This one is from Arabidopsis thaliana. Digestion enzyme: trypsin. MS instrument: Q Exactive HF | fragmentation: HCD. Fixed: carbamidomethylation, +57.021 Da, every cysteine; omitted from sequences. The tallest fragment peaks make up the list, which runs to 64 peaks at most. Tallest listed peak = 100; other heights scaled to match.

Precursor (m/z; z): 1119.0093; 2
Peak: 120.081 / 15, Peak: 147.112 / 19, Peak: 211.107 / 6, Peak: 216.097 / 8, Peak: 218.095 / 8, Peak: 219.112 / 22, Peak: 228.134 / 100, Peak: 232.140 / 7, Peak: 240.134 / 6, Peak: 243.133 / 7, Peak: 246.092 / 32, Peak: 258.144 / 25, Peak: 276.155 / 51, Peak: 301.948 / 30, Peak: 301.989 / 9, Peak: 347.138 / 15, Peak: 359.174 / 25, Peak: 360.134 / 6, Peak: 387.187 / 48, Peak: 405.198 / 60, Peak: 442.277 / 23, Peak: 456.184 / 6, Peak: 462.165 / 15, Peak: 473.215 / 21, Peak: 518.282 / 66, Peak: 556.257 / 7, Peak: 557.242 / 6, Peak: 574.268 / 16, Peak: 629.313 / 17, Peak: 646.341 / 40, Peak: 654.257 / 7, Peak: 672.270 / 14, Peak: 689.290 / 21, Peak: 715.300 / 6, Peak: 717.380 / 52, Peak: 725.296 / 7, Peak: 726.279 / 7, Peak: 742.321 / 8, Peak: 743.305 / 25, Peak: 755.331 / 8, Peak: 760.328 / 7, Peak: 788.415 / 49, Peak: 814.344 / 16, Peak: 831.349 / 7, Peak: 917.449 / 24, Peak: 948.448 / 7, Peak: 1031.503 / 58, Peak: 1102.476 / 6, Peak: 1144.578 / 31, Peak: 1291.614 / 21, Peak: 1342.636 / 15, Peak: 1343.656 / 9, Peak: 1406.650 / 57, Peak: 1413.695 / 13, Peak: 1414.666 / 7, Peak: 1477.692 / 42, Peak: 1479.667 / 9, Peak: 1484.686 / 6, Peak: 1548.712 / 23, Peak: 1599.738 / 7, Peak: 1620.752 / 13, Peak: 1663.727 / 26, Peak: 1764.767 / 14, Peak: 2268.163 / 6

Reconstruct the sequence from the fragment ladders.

The precursor has m/z 1119.0093 and charge 2+, which gives a neutral mass of 2236.004 Da.

In the y series, reading runs from the C-terminus and begins at water plus a proton (19.018):
y1 147.112: +128.094 = K
y2 276.155: +129.043 = E
y3 405.198: +129.043 = E
y4 518.282: +113.084 = L/I
y5 646.341: +128.059 = Q
y6 717.380: +71.039 = A
y7 788.415: +71.035 = A
y8 917.449: +129.034 = E
y9 1031.503: +114.054 = N
y10 1144.578: +113.075 = L/I
y11 1291.614: +147.036 = M(+15.99)
y12 1406.650: +115.036 = D
y13 1477.692: +71.042 = A
y14 1548.712: +71.020 = A
y15 1663.727: +115.015 = D
y16 1764.767: +101.040 = T
From the end of the y ladder to the whole peptide (MH+): 472.24 = a stretch that the mass alone does not identify

b-ion series, N-terminus onward, starting at 1.007 (a proton):
b2 228.134: +227.127 = a gap, perhaps A + R, or L/I + N, or Q + V
b3 359.174: +131.040 = M
b4 473.215: +114.041 = N
b5 574.268: +101.053 = T
b6 689.290: +115.022 = D
b7 760.328: +71.038 = A

Putting the steps together: [gap 227.127]MNTDAADM(ox)LNEAAQLEEK. This is not a full sequence. I and L are not distinguished.

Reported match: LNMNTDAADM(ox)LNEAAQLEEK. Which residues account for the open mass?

Gap 227.127 -> LN (227.127)
Its calculated mass is 2235.999 Da, and the precursor gives 2236.004.

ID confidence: 0.99
Peak annotations: {"y1": 147.112, "y2": 276.155, "y3": 405.198, "y4": 518.282, "y5": 646.341, "y6": 717.380, "y7": 788.415, "y8": 917.449, "y9": 1031.503, "y10": 1144.578, "y11": 1291.614, "y12": 1406.650, "y13": 1477.692, "y14": 1548.712, "y15": 1663.727, "y16": 1764.767, "b2": 228.134, "b3": 359.174, "b4": 473.215, "b5": 574.268, "b6": 689.290, "b7": 760.328, "y2-18": 258.144, "y3-18": 387.187, "y5-17": 629.313, "y15-64": 1599.738, "b2-17": 211.107, "b4-17": 456.184, "b5-18": 556.257, "b5-17": 557.242, "b6-17": 672.270, "b7-18": 742.321, "b7-17": 743.305, "b8-17": 814.344, "int. NT": 216.097, "int. NM-28": 218.095, "int. LE": 243.133, "int. NM": 246.092, "int. MNT": 347.138, "int. NMN": 360.134, "int. MNTD": 462.165}